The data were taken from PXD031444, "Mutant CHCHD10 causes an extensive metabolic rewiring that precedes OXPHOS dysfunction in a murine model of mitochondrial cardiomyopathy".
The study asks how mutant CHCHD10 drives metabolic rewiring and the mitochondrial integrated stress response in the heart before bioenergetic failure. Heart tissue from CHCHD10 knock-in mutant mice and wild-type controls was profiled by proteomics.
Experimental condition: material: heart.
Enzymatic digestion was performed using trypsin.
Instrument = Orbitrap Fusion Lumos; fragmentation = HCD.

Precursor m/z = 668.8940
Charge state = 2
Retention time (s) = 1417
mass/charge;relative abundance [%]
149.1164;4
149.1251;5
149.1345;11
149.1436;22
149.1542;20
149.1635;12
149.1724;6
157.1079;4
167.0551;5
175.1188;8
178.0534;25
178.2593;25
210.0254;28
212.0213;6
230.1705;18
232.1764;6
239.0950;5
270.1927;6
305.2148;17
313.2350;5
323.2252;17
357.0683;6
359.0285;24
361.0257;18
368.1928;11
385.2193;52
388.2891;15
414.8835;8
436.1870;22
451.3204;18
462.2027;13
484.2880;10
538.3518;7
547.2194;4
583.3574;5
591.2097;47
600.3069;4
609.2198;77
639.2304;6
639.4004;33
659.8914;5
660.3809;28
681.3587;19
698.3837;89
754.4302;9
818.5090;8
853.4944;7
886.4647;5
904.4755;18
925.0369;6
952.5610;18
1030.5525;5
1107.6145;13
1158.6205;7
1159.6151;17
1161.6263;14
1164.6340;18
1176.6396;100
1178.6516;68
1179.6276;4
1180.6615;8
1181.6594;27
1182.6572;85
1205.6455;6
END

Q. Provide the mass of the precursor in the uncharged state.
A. Neutral mass = 2 × (m/z − 1.00728) = 1335.773 Da.

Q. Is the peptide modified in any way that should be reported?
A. Yes; a TMTpro tag on K9.

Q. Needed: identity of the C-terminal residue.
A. K = lysine.

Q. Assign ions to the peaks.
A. 451.3204 -> y1 +K(tmtpro), 538.3518 -> y2 +S, 639.4004 -> y3 +T, 754.4302 -> y4 +D, 853.4944 -> y5 +V, 952.5610 -> y6 +V, 270.1927 -> b2 +RL, 385.2193 -> b3 +D, 484.2880 -> b4 +V, 583.3574 -> b5 +V, 698.3837 -> b6 +D, 886.4647 -> b8 +TS, 368.1928 -> b3-NH3, 681.3587 -> b6-NH3, 659.8914 -> parent-H2O++, 660.3809 -> parent-NH3++, 305.2148 -> whole tag

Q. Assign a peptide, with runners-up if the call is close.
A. RLDVVDTSK(tmtpro)
Reliability: 99%
Runners-up: none

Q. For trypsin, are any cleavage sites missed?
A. 1 altogether: after R1.